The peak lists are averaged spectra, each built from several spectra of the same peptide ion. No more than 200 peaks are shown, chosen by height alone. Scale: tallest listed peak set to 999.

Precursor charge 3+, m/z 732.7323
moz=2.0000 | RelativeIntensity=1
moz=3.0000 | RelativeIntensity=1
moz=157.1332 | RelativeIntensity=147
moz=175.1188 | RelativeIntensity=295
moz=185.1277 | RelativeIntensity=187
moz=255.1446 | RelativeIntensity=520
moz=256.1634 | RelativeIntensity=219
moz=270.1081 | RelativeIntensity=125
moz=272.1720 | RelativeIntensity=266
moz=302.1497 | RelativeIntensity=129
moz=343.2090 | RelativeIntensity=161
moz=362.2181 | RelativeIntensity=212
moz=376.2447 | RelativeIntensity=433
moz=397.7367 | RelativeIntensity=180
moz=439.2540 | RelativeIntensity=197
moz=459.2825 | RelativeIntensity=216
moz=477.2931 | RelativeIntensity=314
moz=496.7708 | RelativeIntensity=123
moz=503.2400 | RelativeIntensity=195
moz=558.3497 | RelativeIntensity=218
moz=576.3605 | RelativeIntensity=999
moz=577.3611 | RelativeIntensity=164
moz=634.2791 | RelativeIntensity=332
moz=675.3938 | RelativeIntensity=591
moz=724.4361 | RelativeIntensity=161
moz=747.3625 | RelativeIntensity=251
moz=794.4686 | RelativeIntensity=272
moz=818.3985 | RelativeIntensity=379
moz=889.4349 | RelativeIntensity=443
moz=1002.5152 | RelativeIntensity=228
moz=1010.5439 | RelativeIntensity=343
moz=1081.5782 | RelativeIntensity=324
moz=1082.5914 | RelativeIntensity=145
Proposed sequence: [iTRAQ8plex]-ATVFATDAILAALMC[Carbamidomethyl]APR
Confidence in the match: firm
Formula: C90[13C]7H162N25[15N]O27S2
Theoretical neutral mass: 2195.1749 Da
Protein: Eukaryotic translation initiation factor 3 subunit D (TIF3D1, P56820)
Position in protein: 267-284
Order not shown by the fragments: F4-A5, T6-D7
Marked peaks: 157.13 = internal AI-CO, 175.12 = y1, 185.13 = internal AI, 255.14 = y2-NH3, 256.16 = internal LAA, 272.17 = y2, 343.21 = y3, 376.24 = b1, 459.28 = b2-H2O, 477.29 = b2, 503.24 = y4, 558.35 = b3-H2O, 576.36 = b3, 577.36 = b3 iso1, 634.28 = y5, 747.36 = y6, 794.47 = b5, 818.40 = y7, 889.43 = y8, 1002.52 = y9, 1010.54 = b7, 1081.58 = b8, 1082.59 = b8 iso1

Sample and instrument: The sample was taken from Arabidopsis thaliana. The peptide ions were fragmented by HCD.